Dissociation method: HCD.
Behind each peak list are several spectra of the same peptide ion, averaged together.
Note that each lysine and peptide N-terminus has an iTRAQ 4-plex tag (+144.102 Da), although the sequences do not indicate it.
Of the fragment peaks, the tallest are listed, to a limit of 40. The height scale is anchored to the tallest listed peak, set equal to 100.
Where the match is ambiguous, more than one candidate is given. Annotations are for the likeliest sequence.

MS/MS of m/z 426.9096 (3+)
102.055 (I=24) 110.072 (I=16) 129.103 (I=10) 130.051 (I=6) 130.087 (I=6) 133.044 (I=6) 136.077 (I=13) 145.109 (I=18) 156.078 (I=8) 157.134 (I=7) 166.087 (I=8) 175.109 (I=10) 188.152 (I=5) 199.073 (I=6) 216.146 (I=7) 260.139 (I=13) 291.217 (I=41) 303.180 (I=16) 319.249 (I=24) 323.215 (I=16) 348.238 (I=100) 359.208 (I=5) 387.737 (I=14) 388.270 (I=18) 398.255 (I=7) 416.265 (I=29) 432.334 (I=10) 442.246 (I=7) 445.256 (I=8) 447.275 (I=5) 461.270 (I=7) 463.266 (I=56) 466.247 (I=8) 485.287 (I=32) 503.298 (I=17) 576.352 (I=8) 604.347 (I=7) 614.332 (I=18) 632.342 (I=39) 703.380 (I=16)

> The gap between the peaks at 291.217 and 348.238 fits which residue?
The match is glycine (G): gap 57.021, residue mass 57.021.

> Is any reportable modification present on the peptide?
No, nothing to report.

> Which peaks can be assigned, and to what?
mz,ion
102.055,imm E
145.109,cleaved tag
188.152,a1
216.146,b1
291.217,y1
303.180,b2
348.238,y2
388.270,a3
398.255,b3-18
416.265,b3
445.256,y3-18
463.266,y3
485.287,b4-18
503.298,b4
576.352,y4
604.347,a5
614.332,b5-18
632.342,b5
703.380,b6

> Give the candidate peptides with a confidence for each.
ASLSEALDGK
Estimated confidence: near certain